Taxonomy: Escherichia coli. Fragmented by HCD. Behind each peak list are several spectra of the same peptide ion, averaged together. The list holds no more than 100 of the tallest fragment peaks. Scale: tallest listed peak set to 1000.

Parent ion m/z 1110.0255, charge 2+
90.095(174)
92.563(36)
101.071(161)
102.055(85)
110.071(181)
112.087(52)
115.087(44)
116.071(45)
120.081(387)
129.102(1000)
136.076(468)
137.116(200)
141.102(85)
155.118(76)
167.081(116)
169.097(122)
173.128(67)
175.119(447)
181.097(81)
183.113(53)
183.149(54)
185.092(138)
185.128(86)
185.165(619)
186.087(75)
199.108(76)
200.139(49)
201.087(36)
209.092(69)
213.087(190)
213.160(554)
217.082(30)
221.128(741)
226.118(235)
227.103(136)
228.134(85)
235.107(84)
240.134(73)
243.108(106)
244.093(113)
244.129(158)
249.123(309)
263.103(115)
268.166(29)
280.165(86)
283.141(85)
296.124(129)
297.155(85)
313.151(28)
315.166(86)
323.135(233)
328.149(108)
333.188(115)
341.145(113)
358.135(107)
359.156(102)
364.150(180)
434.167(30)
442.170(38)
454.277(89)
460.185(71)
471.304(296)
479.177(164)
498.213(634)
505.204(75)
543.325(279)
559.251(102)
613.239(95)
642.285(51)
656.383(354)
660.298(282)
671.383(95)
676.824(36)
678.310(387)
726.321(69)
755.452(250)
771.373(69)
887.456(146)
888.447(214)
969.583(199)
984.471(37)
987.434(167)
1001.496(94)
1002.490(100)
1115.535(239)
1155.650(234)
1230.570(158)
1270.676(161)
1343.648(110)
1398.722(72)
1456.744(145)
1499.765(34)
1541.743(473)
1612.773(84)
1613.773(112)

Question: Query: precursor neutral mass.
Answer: A neutral mass of 2218.036 Da follows from (m/z − 1.00728) × 2.

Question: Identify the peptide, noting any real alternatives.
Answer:
#1 TFDDKAPETVKNFLDYC(+57.02)R | 99%

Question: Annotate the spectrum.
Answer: 102.055 imm(E), 112.087 imm(R-NH3), 120.081 imm(F), 136.076 imm(Y), 175.119 y1, 221.128 a2, 249.123 b2, 315.166 DKA internal, 328.149 PET internal, 359.156 DDK internal, 364.150 b3, 479.177 b4, 498.213 y3, 613.239 y4, 660.298 b6-H2O, 678.310 b6, 726.321 y5, 771.373 y12++, 987.434 y7, 1115.535 y8, 1541.743 y12, 1612.773 y13, 1613.773 y13 M+1

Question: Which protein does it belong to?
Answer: Peptidyl-prolyl cis-trans isomerase B (ppiB, P23869), residues 15 to 32.